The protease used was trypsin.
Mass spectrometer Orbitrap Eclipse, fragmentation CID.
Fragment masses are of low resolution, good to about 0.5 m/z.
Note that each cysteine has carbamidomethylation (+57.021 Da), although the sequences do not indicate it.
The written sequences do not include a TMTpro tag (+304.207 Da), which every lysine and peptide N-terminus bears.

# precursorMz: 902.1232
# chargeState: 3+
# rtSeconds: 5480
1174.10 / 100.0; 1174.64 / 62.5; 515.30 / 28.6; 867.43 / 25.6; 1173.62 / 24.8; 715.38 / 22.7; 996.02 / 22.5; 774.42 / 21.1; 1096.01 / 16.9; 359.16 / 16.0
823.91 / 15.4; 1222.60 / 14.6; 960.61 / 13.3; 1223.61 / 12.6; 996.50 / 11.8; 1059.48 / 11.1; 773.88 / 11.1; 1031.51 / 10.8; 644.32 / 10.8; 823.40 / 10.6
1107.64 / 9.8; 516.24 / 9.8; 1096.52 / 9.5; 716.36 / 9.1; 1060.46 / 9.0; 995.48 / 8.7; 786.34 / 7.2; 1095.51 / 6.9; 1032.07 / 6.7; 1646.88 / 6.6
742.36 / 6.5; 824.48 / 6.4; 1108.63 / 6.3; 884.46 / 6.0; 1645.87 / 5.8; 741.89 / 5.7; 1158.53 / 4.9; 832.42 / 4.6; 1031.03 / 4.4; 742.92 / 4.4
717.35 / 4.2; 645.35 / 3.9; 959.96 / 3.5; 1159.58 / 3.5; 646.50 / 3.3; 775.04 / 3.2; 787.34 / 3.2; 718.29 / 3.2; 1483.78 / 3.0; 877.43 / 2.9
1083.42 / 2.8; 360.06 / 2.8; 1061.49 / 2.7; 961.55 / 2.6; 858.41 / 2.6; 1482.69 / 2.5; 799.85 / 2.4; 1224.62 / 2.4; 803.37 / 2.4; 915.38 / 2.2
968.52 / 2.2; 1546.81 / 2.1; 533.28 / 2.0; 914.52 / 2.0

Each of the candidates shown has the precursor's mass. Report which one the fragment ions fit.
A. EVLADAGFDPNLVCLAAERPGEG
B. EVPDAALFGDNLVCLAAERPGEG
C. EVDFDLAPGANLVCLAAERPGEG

Candidate A. Matches (b and y ions) = 20 for A, 12 for B and 12 for C.

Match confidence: confident, 99%
Interpreted peaks: 359.16 [y4] | 360.06 [y4 13C] | 515.30 [y5] | 516.24 [y5 13C] | 533.28 [b2] | 644.32 [y6] | 645.35 [y6 13C] | 715.38 [y7] | 716.36 [y7 13C] | 742.36 [y14^2] | 773.88 [b12^2] | 786.34 [y8] | 787.34 [y8 13C] | 823.91 [b13^2] | 832.42 [b5] | 959.96 [b15^2] | 960.61 [b7] | 961.55 [b7 13C] | 995.48 [b16^2] | 1031.51 [b17^2] | 1059.48 [y10] | 1060.46 [y10 13C] | 1096.01 [b18^2] | 1107.64 [b8] | 1108.63 [b8 13C] | 1158.53 [y11] | 1159.58 [y11 13C] | 1174.10 [b19^2] | 1222.60 [b9] | 1223.61 [b9 13C] | 1482.69 [y14] | 1546.81 [b12] | 1645.87 [b13] | 1646.88 [b13 13C]